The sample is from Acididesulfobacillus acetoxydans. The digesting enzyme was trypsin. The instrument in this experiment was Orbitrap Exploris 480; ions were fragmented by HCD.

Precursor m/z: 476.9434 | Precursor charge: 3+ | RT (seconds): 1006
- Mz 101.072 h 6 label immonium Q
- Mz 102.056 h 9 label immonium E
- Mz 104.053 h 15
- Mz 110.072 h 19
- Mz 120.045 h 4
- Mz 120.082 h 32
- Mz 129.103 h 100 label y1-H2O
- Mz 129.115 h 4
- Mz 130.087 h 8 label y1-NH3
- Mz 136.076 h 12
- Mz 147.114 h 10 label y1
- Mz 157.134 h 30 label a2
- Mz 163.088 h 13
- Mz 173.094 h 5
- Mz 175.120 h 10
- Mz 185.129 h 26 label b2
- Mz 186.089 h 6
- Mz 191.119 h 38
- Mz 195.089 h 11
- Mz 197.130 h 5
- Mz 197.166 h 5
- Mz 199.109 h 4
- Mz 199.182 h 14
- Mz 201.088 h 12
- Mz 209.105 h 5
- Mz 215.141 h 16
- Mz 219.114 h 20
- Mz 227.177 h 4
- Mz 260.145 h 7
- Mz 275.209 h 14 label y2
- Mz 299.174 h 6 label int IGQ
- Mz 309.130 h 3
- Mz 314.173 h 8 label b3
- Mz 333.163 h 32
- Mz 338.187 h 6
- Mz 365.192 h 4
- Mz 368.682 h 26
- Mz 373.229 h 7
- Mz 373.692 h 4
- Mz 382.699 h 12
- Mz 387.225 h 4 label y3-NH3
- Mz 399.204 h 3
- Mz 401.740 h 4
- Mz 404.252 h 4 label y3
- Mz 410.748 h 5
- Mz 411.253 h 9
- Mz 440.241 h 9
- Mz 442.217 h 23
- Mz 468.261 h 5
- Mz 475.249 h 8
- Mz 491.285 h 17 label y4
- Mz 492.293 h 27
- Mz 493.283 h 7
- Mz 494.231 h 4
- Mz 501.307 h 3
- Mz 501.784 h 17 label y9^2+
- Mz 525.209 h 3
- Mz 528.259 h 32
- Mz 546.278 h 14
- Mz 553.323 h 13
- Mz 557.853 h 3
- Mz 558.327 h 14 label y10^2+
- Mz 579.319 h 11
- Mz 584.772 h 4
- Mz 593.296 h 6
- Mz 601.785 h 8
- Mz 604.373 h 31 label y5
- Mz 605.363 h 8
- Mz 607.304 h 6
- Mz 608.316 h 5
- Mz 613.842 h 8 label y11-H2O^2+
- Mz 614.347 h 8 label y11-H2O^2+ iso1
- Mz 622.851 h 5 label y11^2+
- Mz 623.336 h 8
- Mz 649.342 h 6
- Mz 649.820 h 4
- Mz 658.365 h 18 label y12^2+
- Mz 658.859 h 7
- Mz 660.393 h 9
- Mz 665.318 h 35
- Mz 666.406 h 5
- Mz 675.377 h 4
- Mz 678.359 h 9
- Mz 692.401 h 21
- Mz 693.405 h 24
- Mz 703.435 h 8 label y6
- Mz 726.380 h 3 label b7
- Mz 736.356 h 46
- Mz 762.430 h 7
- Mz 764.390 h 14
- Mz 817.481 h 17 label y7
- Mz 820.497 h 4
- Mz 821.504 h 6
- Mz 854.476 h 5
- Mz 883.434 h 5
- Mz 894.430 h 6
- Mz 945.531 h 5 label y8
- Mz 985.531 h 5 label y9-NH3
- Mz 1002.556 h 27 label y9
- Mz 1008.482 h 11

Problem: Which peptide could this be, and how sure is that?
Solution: LAEIGQNVLSEKK
Estimated confidence: 99%
Further peaks fit a co-eluting peptide: LIGHNTDGEGFIR, charge 3, m/z 476.92; its peaks: y1 175.120, b2 227.177, y4 492.293, y6 678.359, y8 894.430, y9 1008.482